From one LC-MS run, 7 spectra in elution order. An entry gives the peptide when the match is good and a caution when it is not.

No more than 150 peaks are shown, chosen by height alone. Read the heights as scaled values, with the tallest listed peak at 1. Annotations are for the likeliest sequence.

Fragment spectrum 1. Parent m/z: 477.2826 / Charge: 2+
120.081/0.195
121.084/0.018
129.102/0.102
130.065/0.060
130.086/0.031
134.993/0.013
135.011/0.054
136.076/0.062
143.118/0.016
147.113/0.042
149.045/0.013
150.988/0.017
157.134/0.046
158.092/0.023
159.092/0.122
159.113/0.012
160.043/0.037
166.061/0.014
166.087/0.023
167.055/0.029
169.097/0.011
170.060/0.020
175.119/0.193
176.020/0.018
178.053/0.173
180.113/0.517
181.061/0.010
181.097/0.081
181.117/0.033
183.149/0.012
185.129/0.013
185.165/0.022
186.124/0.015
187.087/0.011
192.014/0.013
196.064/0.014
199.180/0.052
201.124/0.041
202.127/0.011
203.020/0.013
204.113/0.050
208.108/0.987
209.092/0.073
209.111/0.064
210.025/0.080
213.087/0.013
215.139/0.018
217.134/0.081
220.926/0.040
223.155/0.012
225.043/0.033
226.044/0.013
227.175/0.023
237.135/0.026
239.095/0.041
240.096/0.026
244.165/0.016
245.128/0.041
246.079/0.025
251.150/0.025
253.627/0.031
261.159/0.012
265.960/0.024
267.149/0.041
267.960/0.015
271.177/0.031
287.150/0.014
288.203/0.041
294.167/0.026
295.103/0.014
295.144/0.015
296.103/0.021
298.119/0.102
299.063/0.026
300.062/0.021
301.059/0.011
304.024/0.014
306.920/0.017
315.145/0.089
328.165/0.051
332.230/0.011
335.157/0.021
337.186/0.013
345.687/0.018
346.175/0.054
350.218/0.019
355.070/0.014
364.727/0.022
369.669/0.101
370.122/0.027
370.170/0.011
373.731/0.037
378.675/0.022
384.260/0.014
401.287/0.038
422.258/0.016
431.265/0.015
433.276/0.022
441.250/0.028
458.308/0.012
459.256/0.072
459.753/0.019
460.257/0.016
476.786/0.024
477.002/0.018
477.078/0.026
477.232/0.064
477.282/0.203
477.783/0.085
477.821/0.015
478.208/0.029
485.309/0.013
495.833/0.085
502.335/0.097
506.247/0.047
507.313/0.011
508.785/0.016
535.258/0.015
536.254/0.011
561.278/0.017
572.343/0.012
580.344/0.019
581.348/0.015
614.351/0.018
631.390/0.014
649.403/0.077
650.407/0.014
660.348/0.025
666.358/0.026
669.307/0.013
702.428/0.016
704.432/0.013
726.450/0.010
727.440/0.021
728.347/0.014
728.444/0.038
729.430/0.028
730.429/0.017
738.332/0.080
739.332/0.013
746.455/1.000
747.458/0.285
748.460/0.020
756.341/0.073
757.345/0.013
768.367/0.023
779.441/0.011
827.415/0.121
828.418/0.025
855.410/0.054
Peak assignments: nothing assigned
Peptide call: none found

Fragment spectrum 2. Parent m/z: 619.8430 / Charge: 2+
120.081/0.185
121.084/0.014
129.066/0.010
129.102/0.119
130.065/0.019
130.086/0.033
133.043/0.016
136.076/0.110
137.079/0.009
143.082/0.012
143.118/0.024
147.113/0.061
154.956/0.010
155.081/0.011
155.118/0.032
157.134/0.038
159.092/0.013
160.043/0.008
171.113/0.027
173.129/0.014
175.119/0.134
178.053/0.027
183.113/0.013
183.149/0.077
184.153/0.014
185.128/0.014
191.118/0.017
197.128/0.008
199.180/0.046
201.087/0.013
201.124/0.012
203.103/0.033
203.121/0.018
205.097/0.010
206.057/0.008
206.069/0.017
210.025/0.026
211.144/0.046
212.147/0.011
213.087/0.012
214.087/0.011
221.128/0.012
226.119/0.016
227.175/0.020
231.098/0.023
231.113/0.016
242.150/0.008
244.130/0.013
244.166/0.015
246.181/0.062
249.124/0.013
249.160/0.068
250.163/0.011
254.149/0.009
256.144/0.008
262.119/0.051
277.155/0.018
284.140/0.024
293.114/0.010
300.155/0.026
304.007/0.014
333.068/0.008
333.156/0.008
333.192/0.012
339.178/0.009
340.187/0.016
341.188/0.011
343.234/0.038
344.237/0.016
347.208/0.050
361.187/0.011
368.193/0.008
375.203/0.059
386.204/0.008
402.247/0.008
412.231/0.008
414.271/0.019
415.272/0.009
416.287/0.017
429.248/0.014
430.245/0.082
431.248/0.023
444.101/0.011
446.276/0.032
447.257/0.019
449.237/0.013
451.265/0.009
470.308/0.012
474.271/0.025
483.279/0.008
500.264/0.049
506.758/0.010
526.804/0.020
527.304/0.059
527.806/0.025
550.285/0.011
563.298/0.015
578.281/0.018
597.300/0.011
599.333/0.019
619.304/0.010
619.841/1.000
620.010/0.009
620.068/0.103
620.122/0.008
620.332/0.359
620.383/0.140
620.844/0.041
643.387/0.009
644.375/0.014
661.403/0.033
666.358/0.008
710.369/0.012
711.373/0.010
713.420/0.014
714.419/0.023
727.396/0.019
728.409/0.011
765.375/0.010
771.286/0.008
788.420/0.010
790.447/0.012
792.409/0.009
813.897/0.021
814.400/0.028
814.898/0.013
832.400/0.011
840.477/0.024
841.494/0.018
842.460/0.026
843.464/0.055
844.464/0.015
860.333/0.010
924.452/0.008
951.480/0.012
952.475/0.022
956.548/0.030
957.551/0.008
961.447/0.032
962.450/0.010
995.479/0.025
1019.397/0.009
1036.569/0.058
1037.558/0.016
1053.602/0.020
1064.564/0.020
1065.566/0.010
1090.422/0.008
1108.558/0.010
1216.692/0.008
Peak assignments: 175.119 [y1+ +R], 451.265 [y3+ +YI], 661.403 [y5+ +PI], 790.447 [y6+ +E], 506.758 [y8++ +AE[Cation:Na]], 563.298 [y9++ +L], 227.175 [b2+ +IL], 449.237 [b4+ +AE[Cation:Na]], 578.281 [b5+ +E], 788.420 [b7+ +PI], 951.480 [b8+ +Y], 1064.564 [b9+ +I], 644.375 [y5-NH3+], 924.452 [y7-NH3+], 995.479 [y8-NH3+], 1108.558 [y9-NH3+], 199.180 [a2+], 550.285 [a5+], 1036.569 [a9+], 619.841 [precursor++], 136.076 [Y immonium], 137.079 [Y immonium 13C], 1065.566 [b9+ 13C]
Peptide call: ILAEEPIYIR with a sodium ion in place of a proton (+21.982 Da); the site is not settled
Conf.: 75%

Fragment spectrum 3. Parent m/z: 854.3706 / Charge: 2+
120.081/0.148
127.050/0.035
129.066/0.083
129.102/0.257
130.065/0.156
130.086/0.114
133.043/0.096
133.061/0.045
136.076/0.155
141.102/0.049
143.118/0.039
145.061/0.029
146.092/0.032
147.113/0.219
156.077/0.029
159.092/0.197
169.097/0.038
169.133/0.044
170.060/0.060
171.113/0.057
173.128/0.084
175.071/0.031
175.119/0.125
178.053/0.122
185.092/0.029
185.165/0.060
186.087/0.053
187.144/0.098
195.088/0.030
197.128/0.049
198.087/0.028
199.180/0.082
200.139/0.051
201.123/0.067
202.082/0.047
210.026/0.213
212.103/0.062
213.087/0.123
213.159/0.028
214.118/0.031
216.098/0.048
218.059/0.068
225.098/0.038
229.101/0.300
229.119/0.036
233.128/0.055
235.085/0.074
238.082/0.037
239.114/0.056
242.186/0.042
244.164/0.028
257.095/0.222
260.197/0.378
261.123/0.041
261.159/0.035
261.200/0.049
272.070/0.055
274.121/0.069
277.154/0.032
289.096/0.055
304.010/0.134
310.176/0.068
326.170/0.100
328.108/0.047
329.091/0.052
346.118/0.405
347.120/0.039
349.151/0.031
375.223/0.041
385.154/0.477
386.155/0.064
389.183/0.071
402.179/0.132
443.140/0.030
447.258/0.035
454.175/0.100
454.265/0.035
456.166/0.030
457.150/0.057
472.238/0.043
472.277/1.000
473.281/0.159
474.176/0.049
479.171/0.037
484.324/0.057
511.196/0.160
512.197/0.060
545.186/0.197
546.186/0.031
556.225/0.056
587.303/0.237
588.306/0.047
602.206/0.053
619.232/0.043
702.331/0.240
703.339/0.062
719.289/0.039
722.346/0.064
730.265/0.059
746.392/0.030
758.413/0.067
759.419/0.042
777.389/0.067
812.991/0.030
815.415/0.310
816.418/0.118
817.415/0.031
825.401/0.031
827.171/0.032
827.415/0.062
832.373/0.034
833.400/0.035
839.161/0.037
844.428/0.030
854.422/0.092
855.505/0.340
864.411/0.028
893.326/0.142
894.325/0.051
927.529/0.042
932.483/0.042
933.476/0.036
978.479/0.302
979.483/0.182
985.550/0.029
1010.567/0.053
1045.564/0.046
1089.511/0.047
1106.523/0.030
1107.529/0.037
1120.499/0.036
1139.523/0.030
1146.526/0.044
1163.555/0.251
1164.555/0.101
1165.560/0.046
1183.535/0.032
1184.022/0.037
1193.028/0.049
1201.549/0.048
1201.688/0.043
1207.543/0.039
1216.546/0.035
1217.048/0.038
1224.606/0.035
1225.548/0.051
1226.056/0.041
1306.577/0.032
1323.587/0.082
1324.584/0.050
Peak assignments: 147.113 [y1+ +K], 260.197 [y2+ +L], 375.223 [y3+ +D], 472.277 [y4+ +P], 587.303 [y5+ +D], 702.331 [y6+ +D], 815.415 [y7+ +L], 978.479 [y8+ +Y], 1163.555 [y10+ +GQ], 1323.587 [y11+ +C[Carbamidomethyl]], 257.095 [b2+ +C[Pyro-carbamidomethyl]I], 385.154 [b3+ +Q], 545.186 [b4+ +C[Carbamidomethyl]], 602.206 [b5+ +G], 730.265 [b6+ +Q], 893.326 [b7+ +Y], 129.102 [y1-H2O+], 130.086 [y1-NH3+], 242.186 [y2-H2O+], 454.265 [y4-H2O+], 1089.511 [y9-NH3+], 1146.526 [y10-NH3+], 229.101 [a2+], 185.092 [int DP-CO], 186.087 [int GQ], 201.123 [int LD-CO], 213.087 [int DP], 218.059 [int C[Carbamidomethyl]G], 229.119 [int LD], 277.154 [int YL], 289.096 [int QC[Carbamidomethyl]], 326.170 [int PDL], 346.118 [int QC[Carbamidomethyl]G], 349.151 [int GQY], 402.179 [int IQC[Carbamidomethyl]], 443.140 [int DDPD], 474.176 [int QC[Carbamidomethyl]GQ], 133.043 [C(cam) immonium], 136.076 [Y immonium], 261.200 [y2+ 13C], 347.120 [int QC[Carbamidomethyl]G 13C], 386.155 [b3+ 13C], 473.281 [y4+ 13C], 546.186 [b4+ 13C], 588.306 [y5+ 13C], 703.339 [y6+ 13C], 816.418 [y7+ 13C], 817.415 [y7+ 13C2], 894.325 [b7+ 13C], 979.483 [y8+ 13C], 1164.555 [y10+ 13C], 1165.560 [y10+ 13C2], 1324.584 [y11+ 13C]
Peptide call: C[Pyro-carbamidomethyl]IQC[Carbamidomethyl]GQYLDDPDLK
Conf.: 75%

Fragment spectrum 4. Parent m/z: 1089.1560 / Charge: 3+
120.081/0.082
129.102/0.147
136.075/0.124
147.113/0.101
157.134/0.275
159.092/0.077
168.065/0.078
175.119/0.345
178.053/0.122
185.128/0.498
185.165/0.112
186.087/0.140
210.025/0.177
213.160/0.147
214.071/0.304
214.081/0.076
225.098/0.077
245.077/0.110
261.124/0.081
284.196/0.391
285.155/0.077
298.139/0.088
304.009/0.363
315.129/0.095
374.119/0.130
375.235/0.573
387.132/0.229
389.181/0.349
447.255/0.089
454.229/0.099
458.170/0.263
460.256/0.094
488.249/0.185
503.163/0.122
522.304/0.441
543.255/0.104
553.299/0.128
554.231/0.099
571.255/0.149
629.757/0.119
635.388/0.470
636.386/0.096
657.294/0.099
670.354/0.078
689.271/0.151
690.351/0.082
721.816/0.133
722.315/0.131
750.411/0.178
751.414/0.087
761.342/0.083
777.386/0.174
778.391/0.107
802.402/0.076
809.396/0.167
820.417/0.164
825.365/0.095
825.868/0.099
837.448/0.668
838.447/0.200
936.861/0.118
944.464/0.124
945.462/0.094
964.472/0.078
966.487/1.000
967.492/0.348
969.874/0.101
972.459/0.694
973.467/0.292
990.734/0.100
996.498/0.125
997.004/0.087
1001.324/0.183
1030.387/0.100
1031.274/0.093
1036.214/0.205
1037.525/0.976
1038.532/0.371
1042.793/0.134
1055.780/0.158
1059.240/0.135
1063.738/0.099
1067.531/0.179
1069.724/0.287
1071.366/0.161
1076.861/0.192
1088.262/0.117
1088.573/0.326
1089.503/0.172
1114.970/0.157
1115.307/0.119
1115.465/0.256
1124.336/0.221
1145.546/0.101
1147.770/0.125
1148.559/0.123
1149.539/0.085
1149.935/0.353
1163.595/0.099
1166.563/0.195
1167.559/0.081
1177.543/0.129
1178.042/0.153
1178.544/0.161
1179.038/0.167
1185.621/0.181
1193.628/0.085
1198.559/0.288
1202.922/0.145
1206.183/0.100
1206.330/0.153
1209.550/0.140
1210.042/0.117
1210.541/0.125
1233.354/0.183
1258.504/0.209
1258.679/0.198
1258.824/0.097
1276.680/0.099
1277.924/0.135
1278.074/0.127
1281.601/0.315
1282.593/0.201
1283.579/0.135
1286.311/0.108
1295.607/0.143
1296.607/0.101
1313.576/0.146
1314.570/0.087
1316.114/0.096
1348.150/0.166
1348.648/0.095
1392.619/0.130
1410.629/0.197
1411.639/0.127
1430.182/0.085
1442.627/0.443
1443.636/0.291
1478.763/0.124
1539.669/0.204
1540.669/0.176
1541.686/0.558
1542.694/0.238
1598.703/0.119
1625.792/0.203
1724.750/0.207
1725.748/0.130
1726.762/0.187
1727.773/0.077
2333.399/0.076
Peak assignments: 966.487 [y8+], 1166.563 [y10+ +AE], 1295.607 [y11+ +E], 1410.629 [y12+ +D], 1539.669 [y13+ +E], 1724.750 [y15+ +GQ], 185.128 [b2+ +AL], 284.196 [b3+ +V], 809.396 [b7+], 972.459 [b8+ +Y], 1198.559 [b10+ +PE], 1313.576 [b11+ +D], 657.294 [b11++], 1442.627 [b12+ +E], 721.816 [b12++], 1541.686 [b13+ +V], 1598.703 [b14+ +G], 1726.762 [b15+ +Q], 1148.559 [y10-H2O+], 1149.539 [y10-NH3+], 1392.619 [y12-H2O+], 761.342 [y13-H2O++], 825.365 [y14-H2O++], 157.134 [a2+], 944.464 [a8+], 285.155 [int VGQ], 315.129 [int GQE], 374.119 [int EDE], 120.081 [F immonium], 136.075 [Y immonium], 722.315 [b12++ 13C], 825.868 [y14-H2O++ 13C], 945.462 [a8+ 13C], 967.492 [y8+ 13C], 973.467 [b8+ 13C], 1167.559 [y10+ 13C], 1296.607 [y11+ 13C], 1314.570 [b11+ 13C], 1411.639 [y12+ 13C], 1443.636 [b12+ 13C], 1540.669 [y13+ 13C], 1542.694 [b13+ 13C], 1725.748 [y15+ 13C], 1727.773 [b15+ 13C]
Peptide call: ALVLDC[Carbamidomethyl]HYPEDEVGQEDEAESDIFSIRE
Conf.: 90%
Other candidates: ALVLDC[Carbamidomethyl]HYPEDEVGQEDEEASDIFSIRE (10%)
Monoisotopic mass: 3264.4405 Da; Explained intensity: 34%; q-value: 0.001; Protein match: Complement component 1 Q subcomponent-binding protein, mitochondrial (C1QBP, Q07021); Protein positions: 181-208

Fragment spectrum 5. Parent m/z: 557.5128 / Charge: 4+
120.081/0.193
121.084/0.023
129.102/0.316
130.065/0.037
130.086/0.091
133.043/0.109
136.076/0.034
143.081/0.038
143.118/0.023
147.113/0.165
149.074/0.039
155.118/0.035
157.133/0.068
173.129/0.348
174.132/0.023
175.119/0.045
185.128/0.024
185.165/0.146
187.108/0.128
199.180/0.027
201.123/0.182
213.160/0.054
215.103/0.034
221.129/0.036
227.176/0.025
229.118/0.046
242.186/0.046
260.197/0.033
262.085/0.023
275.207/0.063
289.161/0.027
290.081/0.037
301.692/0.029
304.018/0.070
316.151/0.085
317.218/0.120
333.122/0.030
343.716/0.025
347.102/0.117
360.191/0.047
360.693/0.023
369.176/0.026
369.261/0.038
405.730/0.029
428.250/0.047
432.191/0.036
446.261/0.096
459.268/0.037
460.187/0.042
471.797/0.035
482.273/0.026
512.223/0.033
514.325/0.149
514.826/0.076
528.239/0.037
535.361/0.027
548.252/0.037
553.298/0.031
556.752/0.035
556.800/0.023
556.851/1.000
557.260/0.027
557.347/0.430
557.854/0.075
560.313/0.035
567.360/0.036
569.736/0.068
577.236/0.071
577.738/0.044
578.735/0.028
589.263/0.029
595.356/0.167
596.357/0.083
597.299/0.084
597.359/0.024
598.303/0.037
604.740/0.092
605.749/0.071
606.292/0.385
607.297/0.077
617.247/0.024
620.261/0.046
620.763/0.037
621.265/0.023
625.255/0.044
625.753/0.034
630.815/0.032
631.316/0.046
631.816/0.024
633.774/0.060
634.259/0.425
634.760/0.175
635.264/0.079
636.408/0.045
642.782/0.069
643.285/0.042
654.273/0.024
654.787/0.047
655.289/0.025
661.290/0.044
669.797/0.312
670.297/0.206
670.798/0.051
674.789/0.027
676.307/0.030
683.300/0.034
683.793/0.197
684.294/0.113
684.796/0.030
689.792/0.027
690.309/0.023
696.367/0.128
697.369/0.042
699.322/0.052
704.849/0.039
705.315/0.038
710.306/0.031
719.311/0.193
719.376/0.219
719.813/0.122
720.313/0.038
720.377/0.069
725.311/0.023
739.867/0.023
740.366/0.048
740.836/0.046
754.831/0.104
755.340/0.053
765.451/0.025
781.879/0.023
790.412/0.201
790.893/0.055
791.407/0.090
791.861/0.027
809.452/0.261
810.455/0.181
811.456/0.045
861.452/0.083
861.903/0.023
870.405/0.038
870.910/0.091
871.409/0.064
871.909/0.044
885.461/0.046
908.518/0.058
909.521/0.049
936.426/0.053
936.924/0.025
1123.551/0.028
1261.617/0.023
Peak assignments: 147.113 [y1+ +K], 260.197 [y2+ +L], 317.218 [y3+ +G], 446.261 [y4+ +E], 606.292 [y5+ +C[Carbamidomethyl]], 719.376 [y6+ +L], 360.191 [y6++], 790.412 [y7+ +A], 861.452 [y8+ +A], 642.782 [y13++], 699.322 [y14++ +L], 791.861 [y16++ +NA], 201.123 [b2+ +SL], 316.151 [b3+ +D], 129.102 [y1-H2O+], 130.086 [y1-NH3+], 242.186 [y2-H2O+], 428.250 [y4-H2O+], 589.263 [y5-NH3+], 633.774 [y13-H2O++], 173.129 [a2+], 347.102 [int C[Carbamidomethyl]EG], 460.187 [int LC[Carbamidomethyl]EG], 133.043 [C(cam) immonium], 174.132 [a2+ 13C], 360.693 [y6++ 13C], 607.297 [y5+ 13C], 643.285 [y13++ 13C], 720.377 [y6+ 13C]
Peptide call: SLDLTDNALGDGGVAALC[Carbamidomethyl]EGLK with a calcium ion in place of two protons (+37.947 Da) (unlocalised)
Conf.: 90%
Protein match: NACHT, LRR and PYD domains-containing protein 5 (NLRP5, P59047); Protein positions: 1069-1090

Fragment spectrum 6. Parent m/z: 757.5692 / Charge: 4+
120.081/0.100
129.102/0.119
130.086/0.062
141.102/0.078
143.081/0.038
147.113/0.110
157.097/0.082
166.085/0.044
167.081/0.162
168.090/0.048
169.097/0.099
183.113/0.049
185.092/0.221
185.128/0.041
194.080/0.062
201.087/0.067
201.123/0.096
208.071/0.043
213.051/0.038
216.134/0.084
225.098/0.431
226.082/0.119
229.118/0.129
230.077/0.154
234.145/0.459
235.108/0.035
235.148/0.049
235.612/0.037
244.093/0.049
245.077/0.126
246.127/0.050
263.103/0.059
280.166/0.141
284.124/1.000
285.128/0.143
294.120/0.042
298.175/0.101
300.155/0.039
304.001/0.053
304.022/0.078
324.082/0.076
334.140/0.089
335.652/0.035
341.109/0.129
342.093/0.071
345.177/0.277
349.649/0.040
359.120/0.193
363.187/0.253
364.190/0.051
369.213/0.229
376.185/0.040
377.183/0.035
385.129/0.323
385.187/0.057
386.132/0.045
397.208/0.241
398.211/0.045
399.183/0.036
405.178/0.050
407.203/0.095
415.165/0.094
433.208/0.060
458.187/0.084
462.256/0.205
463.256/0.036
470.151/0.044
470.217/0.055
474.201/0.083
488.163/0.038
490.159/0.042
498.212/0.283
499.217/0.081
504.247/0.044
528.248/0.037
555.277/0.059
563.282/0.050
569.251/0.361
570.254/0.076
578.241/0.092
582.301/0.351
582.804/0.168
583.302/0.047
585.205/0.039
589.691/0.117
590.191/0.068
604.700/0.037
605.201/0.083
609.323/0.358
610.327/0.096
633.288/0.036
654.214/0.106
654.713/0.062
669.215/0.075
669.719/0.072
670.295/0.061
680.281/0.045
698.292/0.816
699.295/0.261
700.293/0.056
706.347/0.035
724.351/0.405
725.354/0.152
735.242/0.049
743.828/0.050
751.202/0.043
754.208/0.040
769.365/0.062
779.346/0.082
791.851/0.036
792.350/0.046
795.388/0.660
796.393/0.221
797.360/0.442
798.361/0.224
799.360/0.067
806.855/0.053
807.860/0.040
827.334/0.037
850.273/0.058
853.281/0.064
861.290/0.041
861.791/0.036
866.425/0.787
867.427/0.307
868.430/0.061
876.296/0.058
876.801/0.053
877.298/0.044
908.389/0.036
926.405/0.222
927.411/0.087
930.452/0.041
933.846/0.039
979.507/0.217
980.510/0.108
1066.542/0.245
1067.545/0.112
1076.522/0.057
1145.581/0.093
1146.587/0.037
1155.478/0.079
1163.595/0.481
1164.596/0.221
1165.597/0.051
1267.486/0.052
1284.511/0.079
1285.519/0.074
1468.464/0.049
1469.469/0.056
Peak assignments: 147.113 [y1+ +K], 234.145 [y2+ +S], 363.187 [y3+ +E], 462.256 [y4+ +V], 609.323 [y5+ +F], 724.351 [y6+ +D], 795.388 [y7+ +A], 866.425 [y8+ +A], 979.507 [y9+ +L], 1066.542 [y10+ +S], 1163.595 [y11+ +P], 582.301 [y11++], 225.098 [b2+ +SH], 385.129 [b3+ +C[Carbamidomethyl]], 498.212 [b4+ +I], 569.251 [b5+ +A], 698.292 [b6+ +E], 349.649 [b6++], 797.360 [b7+ +V], 399.183 [b7++], 926.405 [b8+ +E], 1155.478 [b10+ +ND], 578.241 [b10++], 669.215 [b11++ +E[Cation:Fe]], 1468.464 [b12+ +M], 876.296 [b15++ +PAD], 129.102 [y1-H2O+], 130.086 [y1-NH3+], 216.134 [y2-H2O+], 345.177 [y3-H2O+], 706.347 [y6-H2O+], 1145.581 [y11-H2O+], 680.281 [b6-H2O+], 779.346 [b7-H2O+], 908.389 [b8-H2O+], 470.217 [a4+], 670.295 [a6+], 769.365 [a7+], 141.102 [int PA-CO], 143.081 [int AA], 157.097 [int PS-CO], 167.081 [int PS-H2O], 169.097 [int PA], 183.113 [int SL-H2O], 185.092 [int PS], 185.128 [int IA], 201.087 [int AE], 201.123 [int SL], 226.082 [int EN-H2O], 229.118 [int EV], 230.077 [int ND], 235.108 [int DF-CO], 244.093 [int EN], 263.103 [int DF], 280.166 [int LPS-H2O], 284.124 [int PAD], 298.175 [int LPS], 300.155 [int AEV], 334.140 [int ADF], 341.109 [int END-H2O], 359.120 [int END], 369.213 [int PSLA], 376.185 [int FVE], 397.208 [int PADL], 405.178 [int AADF], 415.165 [int MPAD], 433.208 [int ADFV], 458.187 [int VEND], 474.201 [int C[Carbamidomethyl]IAE], 555.277 [int PSLAAD], 120.081 [F immonium], 235.148 [y2+ 13C], 285.128 [int PAD 13C], 364.190 [y3+ 13C], 386.132 [b3+ 13C], 398.211 [int PADL 13C], 463.256 [y4+ 13C], 499.217 [b4+ 13C], 570.254 [b5+ 13C], 582.804 [y11++ 13C], 583.302 [y11++ 13C2], 610.327 [y5+ 13C], 669.719 [b11++ 13C], 699.295 [b6+ 13C], 700.293 [b6+ 13C2], 725.354 [y6+ 13C], 796.393 [y7+ 13C], 798.361 [b7+ 13C], 799.360 [b7+ 13C2], 867.427 [y8+ 13C], 868.430 [y8+ 13C2], 876.801 [b15++ 13C], 877.298 [b15++ 13C2], 927.411 [b8+ 13C], 980.510 [y9+ 13C], 1067.545 [y10+ 13C], 1146.587 [y11-H2O+ 13C], 1164.596 [y11+ 13C], 1165.597 [y11+ 13C2], 1469.469 [b12+ 13C]
Peptide call: SHC[Carbamidomethyl]IAEVENDEMPADLPSLAADFVESK, carrying an iron(III) ion in place of three protons (+52.911 Da) at an undetermined site
Conf.: 90%
Protein match: Albumin (ALB, P02768); Protein positions: 311-337

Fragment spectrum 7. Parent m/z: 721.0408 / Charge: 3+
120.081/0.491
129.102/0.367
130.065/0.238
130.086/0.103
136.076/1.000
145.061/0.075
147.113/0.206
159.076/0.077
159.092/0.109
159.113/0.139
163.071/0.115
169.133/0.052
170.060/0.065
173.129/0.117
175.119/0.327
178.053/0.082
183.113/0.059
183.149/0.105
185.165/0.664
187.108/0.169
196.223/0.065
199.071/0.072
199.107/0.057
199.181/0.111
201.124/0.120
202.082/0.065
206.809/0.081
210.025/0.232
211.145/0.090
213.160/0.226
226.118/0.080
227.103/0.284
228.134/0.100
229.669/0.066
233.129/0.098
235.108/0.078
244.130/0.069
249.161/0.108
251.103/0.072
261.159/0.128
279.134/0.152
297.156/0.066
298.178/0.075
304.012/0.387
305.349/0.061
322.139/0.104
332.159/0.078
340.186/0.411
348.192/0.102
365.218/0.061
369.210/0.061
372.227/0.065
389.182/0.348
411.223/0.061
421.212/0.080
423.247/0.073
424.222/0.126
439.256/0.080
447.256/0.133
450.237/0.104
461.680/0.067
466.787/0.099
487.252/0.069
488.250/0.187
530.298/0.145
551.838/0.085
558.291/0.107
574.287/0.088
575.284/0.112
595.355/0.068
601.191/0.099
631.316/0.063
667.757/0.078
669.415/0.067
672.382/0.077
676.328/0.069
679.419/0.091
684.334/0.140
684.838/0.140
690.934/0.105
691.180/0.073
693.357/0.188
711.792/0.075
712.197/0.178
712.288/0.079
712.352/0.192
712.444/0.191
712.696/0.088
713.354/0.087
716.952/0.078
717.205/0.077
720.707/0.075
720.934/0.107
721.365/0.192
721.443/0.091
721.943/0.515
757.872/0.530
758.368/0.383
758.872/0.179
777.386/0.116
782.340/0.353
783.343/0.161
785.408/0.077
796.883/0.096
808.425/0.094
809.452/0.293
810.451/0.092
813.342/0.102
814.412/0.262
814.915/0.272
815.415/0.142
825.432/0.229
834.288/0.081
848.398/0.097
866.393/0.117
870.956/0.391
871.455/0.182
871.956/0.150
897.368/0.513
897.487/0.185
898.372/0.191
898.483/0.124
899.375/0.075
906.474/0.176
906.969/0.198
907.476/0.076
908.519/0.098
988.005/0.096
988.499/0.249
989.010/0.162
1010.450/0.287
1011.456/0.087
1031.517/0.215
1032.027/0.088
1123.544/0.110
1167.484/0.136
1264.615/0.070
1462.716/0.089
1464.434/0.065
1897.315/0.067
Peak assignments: 175.119 [y1+ +R], 672.382 [y6+], 897.487 [y8+ +PQ], 684.334 [y12++], 757.872 [y13++ +F], 814.412 [y14++ +L], 870.956 [y15++ +L], 906.474 [y16++ +A], 988.005 [y17++ +Y], 1031.517 [y18++ +S], 187.108 [b2+ +VS], 421.212 [b4+ +YA], 1264.615 [b11+], 332.159 [b3-H2O+], 159.113 [a2+], 322.139 [int SYA], 348.192 [int YAL], 120.081 [F immonium], 136.076 [Y immonium], 684.838 [y12++ 13C], 758.368 [y13++ 13C], 758.872 [y13++ 13C2], 814.915 [y14++ 13C], 815.415 [y14++ 13C2], 871.455 [y15++ 13C], 871.956 [y15++ 13C2], 898.483 [y8+ 13C], 906.969 [y16++ 13C], 907.476 [y16++ 13C2], 1032.027 [y18++ 13C]
Peptide call: VSYALLFGDYLPQNIQAAR with a sodium ion in place of a proton (+21.982 Da); the site is not settled
Conf.: 90%
Protein match: Protein sel-1 homolog 1 (SEL1L, Q9UBV2); Protein positions: 225-243

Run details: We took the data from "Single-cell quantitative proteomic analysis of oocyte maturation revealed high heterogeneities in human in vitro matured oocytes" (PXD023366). Sample organism: Homo sapiens. Experimental condition: material: oocyte (single cell); time: metaphase II; treatment: in vivo maturation. Peptides were generated by digestion with trypsin. Setup: Q Exactive HF, HCD.